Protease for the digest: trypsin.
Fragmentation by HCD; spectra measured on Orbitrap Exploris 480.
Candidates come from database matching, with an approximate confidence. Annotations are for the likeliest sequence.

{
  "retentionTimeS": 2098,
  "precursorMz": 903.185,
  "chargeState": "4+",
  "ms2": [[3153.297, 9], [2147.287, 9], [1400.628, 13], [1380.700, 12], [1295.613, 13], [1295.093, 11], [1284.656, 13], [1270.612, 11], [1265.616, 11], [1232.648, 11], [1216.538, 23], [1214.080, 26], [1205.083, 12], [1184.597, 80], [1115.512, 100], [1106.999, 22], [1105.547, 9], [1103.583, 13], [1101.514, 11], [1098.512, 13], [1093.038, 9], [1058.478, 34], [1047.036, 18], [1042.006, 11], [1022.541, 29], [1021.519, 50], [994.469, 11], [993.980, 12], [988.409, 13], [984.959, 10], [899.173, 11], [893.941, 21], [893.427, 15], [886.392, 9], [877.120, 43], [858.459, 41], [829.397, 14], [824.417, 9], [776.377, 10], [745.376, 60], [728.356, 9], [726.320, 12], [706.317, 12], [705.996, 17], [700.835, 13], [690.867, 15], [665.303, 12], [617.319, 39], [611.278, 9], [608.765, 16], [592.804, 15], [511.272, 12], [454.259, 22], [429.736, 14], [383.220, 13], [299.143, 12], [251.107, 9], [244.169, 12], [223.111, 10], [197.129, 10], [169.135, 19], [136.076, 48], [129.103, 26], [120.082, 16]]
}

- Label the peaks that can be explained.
  y3 +HAR at 383.22; y4 +A at 454.26; y5 +Y at 617.32; y6 +Q at 745.38; y7 +I at 858.46; y7++ at 429.74; y8 +Y at 1021.52; y8++ at 511.27; y9 +Y at 1184.60; y9++ at 592.80; y11 +PV at 1380.70; y11++ at 690.87; y18++ at 1105.55; b6 at 611.28; b7 +D at 726.32; b9 +FD at 988.41; b10 +L at 1101.51; b11 +D at 1216.54; b11++ at 608.77; b12++ +L at 665.30; b13 +A at 1400.63; b13++ at 700.84; b15++ +KE at 829.40; b16++ +Q at 893.43; b18++ +SN at 993.98; b19++ +E at 1058.48; b19+++ at 706.00; b20++ +N at 1115.51; b23++ +PVY at 1295.09; y6-NH3 at 728.36; b18-H2O++ at 984.96; b20-NH3++ at 1107.00; internal PV-CO at 169.14; internal PV at 197.13; immonium F at 120.08; immonium Y at 136.08

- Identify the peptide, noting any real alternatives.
  1. SADSHLDFDLDLAKEQSNENPVYYIQYAHAR, 99%

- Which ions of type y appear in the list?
  y3, y4, y5, y6, y7, y8, y9, y11 and y18.

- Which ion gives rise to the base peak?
  At m/z 1115.512: b20++, corresponding to the first 20 residues (SADSHLDFDLDLAKEQSNEN), charge 2+.